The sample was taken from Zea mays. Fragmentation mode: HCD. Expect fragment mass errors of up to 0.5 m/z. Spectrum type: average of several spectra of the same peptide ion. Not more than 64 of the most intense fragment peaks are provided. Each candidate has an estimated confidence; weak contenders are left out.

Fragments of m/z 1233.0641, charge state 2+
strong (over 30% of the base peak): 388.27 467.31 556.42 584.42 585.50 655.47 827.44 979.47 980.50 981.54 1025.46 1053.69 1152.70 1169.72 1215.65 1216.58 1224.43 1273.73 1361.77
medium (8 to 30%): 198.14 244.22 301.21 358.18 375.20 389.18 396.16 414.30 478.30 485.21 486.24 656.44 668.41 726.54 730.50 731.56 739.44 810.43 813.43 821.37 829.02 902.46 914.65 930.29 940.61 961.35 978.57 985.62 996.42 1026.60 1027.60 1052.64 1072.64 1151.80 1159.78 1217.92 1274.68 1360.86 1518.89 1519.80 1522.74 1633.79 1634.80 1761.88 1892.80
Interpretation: QSQSAAMQN[+0.9840]GTSGGSSASTAAPVSGPK
Estimated confidence: high
Ions assigned:
198.14 → b(2)-H2O+
244.22 → y(2)+
301.21 → y(3)+
388.27 → y(4)+
414.30 → b(4)-NH3+
485.21 → b(5)-NH3+
584.42 → y(6)+
585.50 → y(6)+ isotope
655.47 → y(7)+
656.44 → y(7)+ isotope
726.54 → y(8)+
810.43 → y(9)-NH3+
827.44 → y(9)+
914.65 → y(10)+
930.29 → b(9)-NH3+
985.62 → y(11)+
1052.64 → y(24)-H2O++
1072.64 → y(12)+
1159.78 → y(13)+
1216.58 → y(14)+
1224.43 → precursor-H2O++
1273.73 → y(15)+
1274.68 → y(15)+ isotope
1360.86 → y(16)+
1518.89 → y(18)+
1519.80 → y(18)+ isotope
1633.79 → y(19)+
1634.80 → y(19)+ isotope
1761.88 → y(20)+
1892.80 → y(21)+